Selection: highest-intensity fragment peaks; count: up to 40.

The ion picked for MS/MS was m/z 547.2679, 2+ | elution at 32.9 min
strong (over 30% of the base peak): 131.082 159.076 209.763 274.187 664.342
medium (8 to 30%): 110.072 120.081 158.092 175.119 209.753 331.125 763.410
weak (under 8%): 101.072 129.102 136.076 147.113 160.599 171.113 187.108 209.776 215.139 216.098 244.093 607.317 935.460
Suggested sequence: SAGDVGFADVR
Estimated confidence: almost certain, 99%
Elemental formula: C46H72N14O17 | Monoisotopic mass: 1092.5200 Da | Mass error: +1.2 ppm | Matched intensity: 64%
Peak annotations: {"imm F": 120.081, "a2": 131.082, "y1-NH3": 158.092, "b2": 159.076, "y1": 175.119, "b3": 216.098, "AGD internal": 244.093, "y2": 274.187, "b4": 331.125, "y5": 607.317, "y6": 664.342, "y7": 763.410, "y9": 935.460}

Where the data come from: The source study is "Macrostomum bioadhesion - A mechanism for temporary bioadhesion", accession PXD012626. The sample material stems from Macrostomum lignano. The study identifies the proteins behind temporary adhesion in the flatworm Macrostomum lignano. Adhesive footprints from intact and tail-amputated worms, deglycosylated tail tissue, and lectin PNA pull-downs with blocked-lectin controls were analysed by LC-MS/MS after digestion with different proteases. Sample details: strain: DV1; material: tail tissue; extract: deglycosylated. The proteins underwent trypsin digestion. The instrument was Q Exactive, and the fragmentation method was HCD.